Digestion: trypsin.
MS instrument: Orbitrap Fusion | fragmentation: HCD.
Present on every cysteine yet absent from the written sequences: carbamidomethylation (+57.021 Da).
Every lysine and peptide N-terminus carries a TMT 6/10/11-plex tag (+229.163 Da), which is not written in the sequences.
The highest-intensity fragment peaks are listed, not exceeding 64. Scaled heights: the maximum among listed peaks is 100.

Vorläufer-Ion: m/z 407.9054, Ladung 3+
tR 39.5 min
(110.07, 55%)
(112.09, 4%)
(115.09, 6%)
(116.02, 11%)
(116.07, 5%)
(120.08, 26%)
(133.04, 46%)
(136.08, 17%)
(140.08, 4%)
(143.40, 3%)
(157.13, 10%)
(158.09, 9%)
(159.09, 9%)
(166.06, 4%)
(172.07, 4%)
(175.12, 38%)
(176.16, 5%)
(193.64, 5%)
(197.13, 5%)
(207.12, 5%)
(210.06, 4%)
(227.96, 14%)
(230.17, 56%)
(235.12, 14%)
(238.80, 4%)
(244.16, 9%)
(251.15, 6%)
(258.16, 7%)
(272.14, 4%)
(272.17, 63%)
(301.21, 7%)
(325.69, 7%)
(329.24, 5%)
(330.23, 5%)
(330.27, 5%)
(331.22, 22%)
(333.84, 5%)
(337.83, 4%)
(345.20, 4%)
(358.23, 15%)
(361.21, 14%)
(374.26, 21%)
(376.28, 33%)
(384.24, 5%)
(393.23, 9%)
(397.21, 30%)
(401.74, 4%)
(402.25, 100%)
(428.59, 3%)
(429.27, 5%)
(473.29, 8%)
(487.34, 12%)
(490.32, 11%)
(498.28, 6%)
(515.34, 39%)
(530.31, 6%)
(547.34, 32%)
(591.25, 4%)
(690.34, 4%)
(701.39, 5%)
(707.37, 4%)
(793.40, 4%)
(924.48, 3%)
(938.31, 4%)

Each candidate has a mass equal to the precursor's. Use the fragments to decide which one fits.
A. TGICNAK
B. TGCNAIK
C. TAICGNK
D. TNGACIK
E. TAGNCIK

C: TAICGNK. Matches among the b and y ions: 2 for A, 2 for B, 7 for C, 2 for D and 3 for E.

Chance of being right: 99%
Annotation: b2 (402.25), tag ion (230.17), immonium C(cam) (133.04), b3 (515.34), y1 (376.28), y3 (547.34), b1 (331.22), a2 (374.26), a3 (487.34), y2 (490.32), y2-NH3 (473.29), y3-NH3 (530.31), b2-H2O (384.24), y4-NH3 (690.34), y4 (707.37)